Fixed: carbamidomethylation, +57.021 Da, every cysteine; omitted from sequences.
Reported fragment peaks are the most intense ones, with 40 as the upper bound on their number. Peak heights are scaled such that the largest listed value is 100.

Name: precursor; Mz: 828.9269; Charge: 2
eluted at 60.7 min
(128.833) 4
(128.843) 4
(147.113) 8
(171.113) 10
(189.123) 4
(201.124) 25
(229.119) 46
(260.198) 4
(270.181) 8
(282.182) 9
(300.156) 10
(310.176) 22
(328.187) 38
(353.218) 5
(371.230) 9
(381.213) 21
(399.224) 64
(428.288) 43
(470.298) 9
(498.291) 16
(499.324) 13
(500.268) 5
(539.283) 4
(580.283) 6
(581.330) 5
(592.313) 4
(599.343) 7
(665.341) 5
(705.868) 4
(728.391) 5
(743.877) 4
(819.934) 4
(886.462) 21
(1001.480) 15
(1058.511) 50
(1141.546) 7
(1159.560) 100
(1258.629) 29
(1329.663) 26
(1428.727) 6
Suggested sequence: EVVAVTGDGTNDAPALK
Assignment confidence: 99%
Modified residues: none
Share of listed intensity explained: 94%
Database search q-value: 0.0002
Precursor neutral mass: 1655.839 Da
Residues whose order the peaks leave open: E1-V2, G9-T10, N11-D12, P14-A15
Marked peaks:
y1	147.113
y2	260.198
y4	428.288
y5	499.324
y7	728.391
y9	886.462
y10	1001.480
y11	1058.511
y12	1159.560
y12^2	580.283
y13	1258.629
y14	1329.663
y14^2	665.341
y15	1428.727
b2	229.119
b3	328.187
b4	399.224
b5	498.291
b6	599.343
y12-H2O	1141.546
y15-H2O^2	705.868
b3-H2O	310.176
b4-H2O	381.213
b6-H2O	581.330
a2	201.124
a4	371.230
a5	470.298
VA internal	171.113
VVA internal	270.181
PAL internal	282.182
APAL internal	353.218

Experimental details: The study covers Caenorhabditis briggsae and Pristionchus pacificus. The sample: material: whole animals (gravid adults); genotype: wild type; treatment: IgG control (rabbit IgG); time: adult; extract: immunoprecipitation. Digestion: trypsin. Fragmentation by HCD; spectra measured on Q Exactive Plus.